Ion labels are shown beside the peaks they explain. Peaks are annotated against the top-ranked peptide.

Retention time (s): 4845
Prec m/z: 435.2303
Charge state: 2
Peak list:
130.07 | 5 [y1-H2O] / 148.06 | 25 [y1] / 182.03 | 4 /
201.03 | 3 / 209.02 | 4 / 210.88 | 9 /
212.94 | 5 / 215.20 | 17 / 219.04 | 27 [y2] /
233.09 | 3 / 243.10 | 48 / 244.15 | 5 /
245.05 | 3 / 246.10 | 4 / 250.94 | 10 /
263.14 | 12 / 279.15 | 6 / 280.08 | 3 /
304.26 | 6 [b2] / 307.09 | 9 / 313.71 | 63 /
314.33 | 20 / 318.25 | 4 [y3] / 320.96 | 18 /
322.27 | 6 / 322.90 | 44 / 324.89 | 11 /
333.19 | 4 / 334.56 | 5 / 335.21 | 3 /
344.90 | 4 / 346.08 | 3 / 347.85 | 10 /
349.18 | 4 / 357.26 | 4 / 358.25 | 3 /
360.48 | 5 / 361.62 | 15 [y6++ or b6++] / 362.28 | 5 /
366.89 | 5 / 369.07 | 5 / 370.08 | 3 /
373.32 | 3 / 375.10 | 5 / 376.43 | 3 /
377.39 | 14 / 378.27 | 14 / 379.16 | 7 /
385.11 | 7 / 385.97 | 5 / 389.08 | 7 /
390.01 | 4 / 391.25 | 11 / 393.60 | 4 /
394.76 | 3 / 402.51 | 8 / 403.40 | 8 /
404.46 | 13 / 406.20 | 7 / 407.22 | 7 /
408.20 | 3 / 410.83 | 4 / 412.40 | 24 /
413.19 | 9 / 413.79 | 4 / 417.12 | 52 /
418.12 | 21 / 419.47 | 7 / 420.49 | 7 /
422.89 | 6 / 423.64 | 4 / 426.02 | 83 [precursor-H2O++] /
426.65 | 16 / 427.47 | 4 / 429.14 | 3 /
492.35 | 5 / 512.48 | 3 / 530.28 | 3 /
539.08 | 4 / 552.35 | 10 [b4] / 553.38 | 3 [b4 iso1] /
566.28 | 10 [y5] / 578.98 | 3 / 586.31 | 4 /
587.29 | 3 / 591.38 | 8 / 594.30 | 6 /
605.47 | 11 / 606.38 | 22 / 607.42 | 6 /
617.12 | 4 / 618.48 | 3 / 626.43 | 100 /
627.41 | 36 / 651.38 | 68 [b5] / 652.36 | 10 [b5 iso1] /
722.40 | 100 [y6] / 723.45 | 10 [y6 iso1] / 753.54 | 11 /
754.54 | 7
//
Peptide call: FRTFVAE
Confidence: moderate, 80%
Neutral mass: 868.446 Da

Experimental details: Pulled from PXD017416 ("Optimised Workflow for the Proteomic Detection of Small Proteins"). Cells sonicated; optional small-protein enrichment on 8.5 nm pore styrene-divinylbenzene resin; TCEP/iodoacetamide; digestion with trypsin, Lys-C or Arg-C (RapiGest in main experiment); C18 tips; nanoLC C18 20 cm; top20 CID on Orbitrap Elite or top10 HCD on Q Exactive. Sample conditions: organism: Bacillus subtilis; strain: 168 trp+; material: cells; extract: Arg-C digest; method: LTQ Orbitrap Elite, CID. Digested with trypsin. Peptides were fragmented with CID. Fragment masses are of low resolution, good to about 0.5 m/z.